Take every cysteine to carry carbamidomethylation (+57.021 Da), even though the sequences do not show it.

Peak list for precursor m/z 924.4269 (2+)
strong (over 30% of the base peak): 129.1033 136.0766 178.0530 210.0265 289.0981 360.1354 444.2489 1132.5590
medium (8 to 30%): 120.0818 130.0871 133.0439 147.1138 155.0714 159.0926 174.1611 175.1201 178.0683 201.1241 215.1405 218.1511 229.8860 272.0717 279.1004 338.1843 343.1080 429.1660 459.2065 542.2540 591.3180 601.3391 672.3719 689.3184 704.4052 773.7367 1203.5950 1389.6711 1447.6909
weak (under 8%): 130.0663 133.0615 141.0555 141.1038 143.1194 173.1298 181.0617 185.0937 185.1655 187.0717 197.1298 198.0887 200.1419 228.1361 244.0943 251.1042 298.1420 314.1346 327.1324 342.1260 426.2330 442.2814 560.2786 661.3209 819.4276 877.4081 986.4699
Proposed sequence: CQAVGEAPSEDLFPEAK, 0.99
Chemical formula: C79H122N20O29S | Calculated mass: 1846.8407 Da | Precursor mass error: -0.8 ppm | From protein: Suppressor of SWI4 1 homolog (PPAN, Q9NQ55) | Organism: Homo sapiens
Matched peaks:
m/z 120.0818: immonium F
m/z 129.1033: y1-H2O
m/z 130.0871: y1-NH3
m/z 133.0439: a1
m/z 147.1138: y1
m/z 185.0937: internal PS
m/z 187.0717: internal GE
m/z 200.1419: y2-H2O
m/z 201.1241: y2-NH3
m/z 218.1511: y2
m/z 228.1361: internal AVG
m/z 272.0717: b2-NH3
m/z 289.0981: b2
m/z 298.1420: internal EAP
m/z 314.1346: internal PSE
m/z 342.1260: b3-H2O
m/z 343.1080: b3-NH3
m/z 360.1354: b3
m/z 426.2330: y4-H2O
m/z 429.1660: internal PSED
m/z 444.2489: y4
m/z 459.2065: b4
m/z 591.3180: y5
m/z 689.3184: internal PSEDLF
m/z 704.4052: y6
m/z 819.4276: y7
m/z 1132.5590: y10
m/z 1203.5950: y11
m/z 1389.6711: y13

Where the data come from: Organism of origin: Homo sapiens. Experimental condition: strain: Jurkat clone E6-1; material: cells; medium: RPMI-1640 with 10% FBS. Digest: trypsin. Note that the instrument was Q Exactive. Processing: isotope clusters collapsed and converted to charge 1; other peaks left as measured.